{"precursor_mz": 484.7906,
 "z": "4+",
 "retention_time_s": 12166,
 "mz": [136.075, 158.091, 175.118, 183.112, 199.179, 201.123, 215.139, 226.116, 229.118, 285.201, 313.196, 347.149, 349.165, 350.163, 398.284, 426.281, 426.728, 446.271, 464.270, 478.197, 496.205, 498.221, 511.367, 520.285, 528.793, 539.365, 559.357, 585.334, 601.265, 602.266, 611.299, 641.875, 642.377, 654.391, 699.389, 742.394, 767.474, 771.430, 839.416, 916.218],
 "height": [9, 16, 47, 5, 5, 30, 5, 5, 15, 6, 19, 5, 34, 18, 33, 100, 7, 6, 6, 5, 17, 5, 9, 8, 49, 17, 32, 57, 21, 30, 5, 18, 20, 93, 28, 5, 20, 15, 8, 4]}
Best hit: RGVLLDLLERPDLGTLR, almost certain
Elemental formula: C85H150N26O25; Mass error: +3.5 ppm; Explained intensity: 77%; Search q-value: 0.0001; Observed mass: 1935.133 Da; Residues the ladder does not order: R1-V3, P11-D12, G14-L16
Annotated peaks:
426.28: b4
654.39: b6
585.33: y10++
528.79: y9++
175.12: y1
398.28: a4
559.36: y5
201.12: int LD-CO
699.39: y12++
767.47: b7
642.38: y11++ M+1
313.20: b3
641.88: y11++
539.37: b5
158.09: y1-NH3
771.43: y7
229.12: int LD
511.37: a5
446.27: y4
285.20: a3
464.27: y8++
215.14: int TL

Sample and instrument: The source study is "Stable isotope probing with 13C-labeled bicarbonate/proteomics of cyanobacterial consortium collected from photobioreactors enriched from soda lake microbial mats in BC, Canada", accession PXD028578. Sample conditions: organism: cyanobacterial consortium (Candidatus Phormidium alkaliphilum with heterotrophic bacteria); material: cell pellet; treatment: 13C-bicarbonate (2% 13C); setting: stirred photobioreactor, 16:8 h light:dark. Proteolytic enzyme: trypsin. MS/MS on Q Exactive, fragmentation by HCD.